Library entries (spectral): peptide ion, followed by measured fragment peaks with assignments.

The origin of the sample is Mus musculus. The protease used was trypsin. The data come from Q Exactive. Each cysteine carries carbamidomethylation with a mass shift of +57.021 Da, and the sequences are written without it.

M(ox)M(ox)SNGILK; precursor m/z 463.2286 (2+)
101.071 108
120.081 409
129.102 609 y1-H2O
130.086 514 y1-NH3
147.113 999 y1
150.055 153
203.085 343
209.056 179
214.053 228
231.080 211 b2-CH4SO
260.197 775 y2
295.078 248 b2
342.018 123
359.029 152
360.029 465
367.696 140
368.189 117
376.701 232
389.709 137 y7^2+
390.716 330
399.229 908
422.715 173
430.089 302
430.302 148 y4
431.229 493 precursor-CH4SO^2+
444.115 115
454.716 105 precursor-NH3^2+
544.346 284 y5
553.174 225 b5
602.262 103 b6-CH4SO
620.283 160
621.290 189
622.282 110
631.377 893 y6
714.415 156 y7-CH4SO
724.399 146
768.351 130
778.417 171 y7
788.395 139
825.375 371
Assignment confidence: very strong